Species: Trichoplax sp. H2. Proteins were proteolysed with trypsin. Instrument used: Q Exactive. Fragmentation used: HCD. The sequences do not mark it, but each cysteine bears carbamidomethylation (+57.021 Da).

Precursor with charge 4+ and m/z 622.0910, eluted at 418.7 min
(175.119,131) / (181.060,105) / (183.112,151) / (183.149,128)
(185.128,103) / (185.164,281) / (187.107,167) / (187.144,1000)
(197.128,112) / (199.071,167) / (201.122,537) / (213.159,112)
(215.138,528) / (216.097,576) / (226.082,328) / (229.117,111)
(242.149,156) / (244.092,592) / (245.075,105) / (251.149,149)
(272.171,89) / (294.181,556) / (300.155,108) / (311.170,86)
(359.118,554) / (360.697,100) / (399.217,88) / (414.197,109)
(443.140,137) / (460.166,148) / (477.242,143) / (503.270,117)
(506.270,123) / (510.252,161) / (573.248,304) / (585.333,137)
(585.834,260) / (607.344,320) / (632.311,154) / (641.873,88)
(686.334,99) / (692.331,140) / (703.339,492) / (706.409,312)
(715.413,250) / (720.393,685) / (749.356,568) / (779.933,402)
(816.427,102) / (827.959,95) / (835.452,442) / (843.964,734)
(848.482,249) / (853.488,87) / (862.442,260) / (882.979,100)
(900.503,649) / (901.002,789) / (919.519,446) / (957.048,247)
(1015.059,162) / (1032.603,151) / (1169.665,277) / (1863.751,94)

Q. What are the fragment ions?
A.
mz,ion
187.144,a2
901.002,y15^2+ isotope
843.964,y14^2+
720.393,y6
900.503,y15^2+
244.092,NE internal
216.097,TN internal
294.181,y2
359.118,NED internal
201.122,IS internal
215.138,b2
919.519,y8
835.452,y14-NH3^2+
779.933,y13^2+
226.082,NE-H2O internal
706.409,y12-H2O^2+
573.248,b5
1169.665,y10
715.413,y12^2+
848.482,y7
957.048,y16^2+
510.252,y4
242.149,LQ internal
1032.603,y9
183.112,IS-H2O internal
251.149,LH internal
460.166,TNED internal
585.333,y10^2+
197.128,b2-H2O
229.117,DI internal
245.075,ED internal
185.128,LA internal
360.697,y6^2+
686.334,b6
641.873,y11^2+
311.170,b3-H2O

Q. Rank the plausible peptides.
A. ITNEDILQEFLHLAKPISEFK, probability 99%

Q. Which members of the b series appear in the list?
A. b2, b5 and b6.